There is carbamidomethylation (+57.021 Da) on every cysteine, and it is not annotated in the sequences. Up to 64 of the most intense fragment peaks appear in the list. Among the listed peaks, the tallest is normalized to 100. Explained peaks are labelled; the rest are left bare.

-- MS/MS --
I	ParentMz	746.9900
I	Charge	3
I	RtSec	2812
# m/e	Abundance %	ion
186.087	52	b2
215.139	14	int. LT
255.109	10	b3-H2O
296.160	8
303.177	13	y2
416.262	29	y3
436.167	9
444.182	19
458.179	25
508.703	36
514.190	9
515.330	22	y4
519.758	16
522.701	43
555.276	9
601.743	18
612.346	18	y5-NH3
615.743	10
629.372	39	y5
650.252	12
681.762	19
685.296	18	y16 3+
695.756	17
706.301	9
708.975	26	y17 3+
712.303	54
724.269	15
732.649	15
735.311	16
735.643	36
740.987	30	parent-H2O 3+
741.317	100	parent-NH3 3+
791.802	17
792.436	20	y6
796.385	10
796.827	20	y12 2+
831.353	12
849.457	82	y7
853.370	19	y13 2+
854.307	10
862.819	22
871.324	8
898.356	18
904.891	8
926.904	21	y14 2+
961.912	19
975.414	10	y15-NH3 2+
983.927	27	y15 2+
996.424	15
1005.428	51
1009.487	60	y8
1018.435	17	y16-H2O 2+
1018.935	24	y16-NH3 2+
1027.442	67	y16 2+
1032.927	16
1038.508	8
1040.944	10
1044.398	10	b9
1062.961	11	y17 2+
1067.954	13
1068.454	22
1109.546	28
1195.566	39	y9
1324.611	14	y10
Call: NASNFLTEEWCGYNVLQR with a calcium ion in place of two protons (+37.947 Da); the site is not settled
Confidence in the match: 0.90

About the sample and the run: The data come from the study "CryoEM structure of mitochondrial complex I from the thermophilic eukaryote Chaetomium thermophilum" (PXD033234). Organism of origin: Thermochaetoides thermophila. Sample conditions: material: purified mitochondrial complex I. The protease here was trypsin. Spectra were recorded on Orbitrap Fusion Lumos using HCD fragmentation.